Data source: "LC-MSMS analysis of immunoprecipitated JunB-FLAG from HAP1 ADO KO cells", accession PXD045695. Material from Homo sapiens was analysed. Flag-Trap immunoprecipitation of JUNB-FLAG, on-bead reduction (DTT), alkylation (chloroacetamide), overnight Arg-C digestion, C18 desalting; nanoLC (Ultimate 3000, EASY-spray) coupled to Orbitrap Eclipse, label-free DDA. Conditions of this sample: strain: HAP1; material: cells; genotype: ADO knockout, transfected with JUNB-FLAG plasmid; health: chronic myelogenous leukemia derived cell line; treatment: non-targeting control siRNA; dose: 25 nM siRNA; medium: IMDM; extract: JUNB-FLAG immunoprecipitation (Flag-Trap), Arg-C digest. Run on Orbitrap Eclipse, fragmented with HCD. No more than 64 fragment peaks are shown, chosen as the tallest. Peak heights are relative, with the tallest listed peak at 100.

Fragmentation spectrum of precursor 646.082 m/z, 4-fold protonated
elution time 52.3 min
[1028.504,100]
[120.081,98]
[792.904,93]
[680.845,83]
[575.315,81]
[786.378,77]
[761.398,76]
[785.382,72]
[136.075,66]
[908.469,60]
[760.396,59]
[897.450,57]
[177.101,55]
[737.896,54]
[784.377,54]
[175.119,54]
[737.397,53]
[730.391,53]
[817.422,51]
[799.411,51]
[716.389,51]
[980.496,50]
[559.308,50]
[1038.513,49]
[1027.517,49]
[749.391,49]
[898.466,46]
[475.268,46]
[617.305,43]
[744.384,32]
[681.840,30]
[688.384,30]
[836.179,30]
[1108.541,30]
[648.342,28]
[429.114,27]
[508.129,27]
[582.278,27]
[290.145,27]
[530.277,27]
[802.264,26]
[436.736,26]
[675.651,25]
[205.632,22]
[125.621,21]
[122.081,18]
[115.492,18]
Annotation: {"175.12": "y1 +R", "290.15": "y2 +D", "680.85": "y13 2+", "737.40": "y14 2+ +L", "530.28": "b4", "617.31": "b5 +S", "730.39": "b6 +L", "817.42": "b7 +S", "980.50": "b8 +Y", "1108.54": "b9 +Q", "792.90": "y15-NH3 2+", "799.41": "b7-H2O", "136.08": "immonium Y", "737.90": "y14 2+ isotope"}
Best candidate: MRLESLSYQLSGLQKQASAAEDR 0.90
Mods: none; Formula: C108H181N33O38S; Calculated monoisotopic mass: 2580.2966 Da; Explained intensity: 33%; Backbone bonds with an ion: 9 of 22; From protein: Lamin-B2 (LMNB2, Q03252); Protein's organism: Homo sapiens